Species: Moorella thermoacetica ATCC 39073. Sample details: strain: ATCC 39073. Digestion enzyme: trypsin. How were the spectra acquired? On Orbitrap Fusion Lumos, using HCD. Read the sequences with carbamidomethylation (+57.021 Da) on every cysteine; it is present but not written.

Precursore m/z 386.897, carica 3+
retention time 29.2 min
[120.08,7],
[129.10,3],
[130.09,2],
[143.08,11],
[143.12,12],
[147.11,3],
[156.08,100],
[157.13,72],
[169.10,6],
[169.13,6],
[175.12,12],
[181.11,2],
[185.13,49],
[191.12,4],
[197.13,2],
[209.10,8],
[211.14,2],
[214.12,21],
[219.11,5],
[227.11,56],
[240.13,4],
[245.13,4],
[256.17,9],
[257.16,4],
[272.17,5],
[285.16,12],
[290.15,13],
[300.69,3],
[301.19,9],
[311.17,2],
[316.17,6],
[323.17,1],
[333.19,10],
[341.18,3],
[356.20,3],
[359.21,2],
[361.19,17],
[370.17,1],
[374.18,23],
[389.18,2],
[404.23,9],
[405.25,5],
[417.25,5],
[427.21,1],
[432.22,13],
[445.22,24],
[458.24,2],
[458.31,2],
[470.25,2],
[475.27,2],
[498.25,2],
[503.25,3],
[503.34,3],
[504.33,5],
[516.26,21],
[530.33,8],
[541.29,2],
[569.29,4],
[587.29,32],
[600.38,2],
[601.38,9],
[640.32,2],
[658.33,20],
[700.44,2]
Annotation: 175.12 -> y1, 458.31 -> y4
Sequences that fit:
1. HLAELHLVAR [tentative]